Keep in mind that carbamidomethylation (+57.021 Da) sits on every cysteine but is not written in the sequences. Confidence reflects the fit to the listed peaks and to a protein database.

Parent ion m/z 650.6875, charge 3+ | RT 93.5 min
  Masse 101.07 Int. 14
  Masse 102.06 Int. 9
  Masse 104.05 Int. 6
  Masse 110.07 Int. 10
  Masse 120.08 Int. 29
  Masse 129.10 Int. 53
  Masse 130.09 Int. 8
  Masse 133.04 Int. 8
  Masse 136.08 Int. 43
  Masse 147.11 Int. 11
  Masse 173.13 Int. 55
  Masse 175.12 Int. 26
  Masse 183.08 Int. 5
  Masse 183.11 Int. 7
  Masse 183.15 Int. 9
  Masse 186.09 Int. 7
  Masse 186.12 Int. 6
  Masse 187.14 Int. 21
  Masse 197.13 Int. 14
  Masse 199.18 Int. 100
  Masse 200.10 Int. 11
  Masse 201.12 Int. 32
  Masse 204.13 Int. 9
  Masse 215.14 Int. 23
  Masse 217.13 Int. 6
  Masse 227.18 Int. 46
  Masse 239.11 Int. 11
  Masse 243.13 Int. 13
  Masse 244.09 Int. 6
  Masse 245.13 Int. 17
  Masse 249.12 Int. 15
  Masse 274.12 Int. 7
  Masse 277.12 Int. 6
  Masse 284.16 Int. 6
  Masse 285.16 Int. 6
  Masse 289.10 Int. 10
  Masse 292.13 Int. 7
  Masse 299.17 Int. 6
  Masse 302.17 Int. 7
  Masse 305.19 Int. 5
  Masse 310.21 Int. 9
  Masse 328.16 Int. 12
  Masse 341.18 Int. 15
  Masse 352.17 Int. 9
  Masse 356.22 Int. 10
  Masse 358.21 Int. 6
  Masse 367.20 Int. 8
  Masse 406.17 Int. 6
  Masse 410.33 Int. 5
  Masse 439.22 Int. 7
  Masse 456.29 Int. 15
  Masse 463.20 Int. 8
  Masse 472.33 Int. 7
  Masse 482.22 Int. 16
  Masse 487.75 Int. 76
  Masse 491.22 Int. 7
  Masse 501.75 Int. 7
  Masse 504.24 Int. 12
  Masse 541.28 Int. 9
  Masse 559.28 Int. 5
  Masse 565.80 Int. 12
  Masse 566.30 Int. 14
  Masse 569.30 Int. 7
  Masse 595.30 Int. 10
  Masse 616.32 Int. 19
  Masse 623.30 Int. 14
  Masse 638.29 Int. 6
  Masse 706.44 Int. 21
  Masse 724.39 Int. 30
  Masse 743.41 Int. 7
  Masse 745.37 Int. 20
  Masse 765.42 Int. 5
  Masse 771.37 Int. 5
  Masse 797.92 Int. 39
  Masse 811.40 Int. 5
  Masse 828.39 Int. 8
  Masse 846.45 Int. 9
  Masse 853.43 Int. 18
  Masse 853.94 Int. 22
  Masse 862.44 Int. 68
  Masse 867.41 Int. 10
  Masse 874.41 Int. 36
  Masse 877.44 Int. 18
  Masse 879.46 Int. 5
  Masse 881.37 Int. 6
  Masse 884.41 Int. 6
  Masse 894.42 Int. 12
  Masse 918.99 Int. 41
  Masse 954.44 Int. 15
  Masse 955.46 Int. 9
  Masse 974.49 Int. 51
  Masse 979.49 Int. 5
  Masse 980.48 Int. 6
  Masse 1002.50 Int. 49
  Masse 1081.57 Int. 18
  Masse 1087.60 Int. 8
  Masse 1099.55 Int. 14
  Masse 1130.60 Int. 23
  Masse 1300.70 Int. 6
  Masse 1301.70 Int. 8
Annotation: 102.06 [Imm-E], 120.08 [Imm-F], 133.04 [Imm-C(cam)], 175.12 [y1], 199.18 [a2], 227.18 [b2], 352.17 [internal FFG], 356.22 [b3], 456.29 [y4], 501.75 [y8 2+], 565.80 [y9 2+], 566.30 [y9 2+ isotope], 616.32 [y5], 724.39 [y12 2+], 745.37 [y6], 797.92 [y13 2+], 853.94 [y14-NH3 2+], 862.44 [y14 2+], 874.41 [y7], 918.99 [y15 2+], 1002.50 [y8], 1130.60 [y9], 1300.70 [y11]
Top hit: ILEFFGLKKEECPAIR, probability 99%
Chemical formula: C90H144N22O24S; Mass error: -1.9 ppm; Matched intensity: 39%; Bonds covered: 12 of 15; From protein: Protein disulfide-isomerase (DPMN_032325, A0A9D4M3R1); Neutral mass: 1949.041 Da; Order not fixed by the main ion series: G6-L7, P13-I15

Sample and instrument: Sample: Dreissena rostriformis bugensis. Experimental condition: material: digestive gland. Digestion enzyme: trypsin. Instrument = Q Exactive HF-X.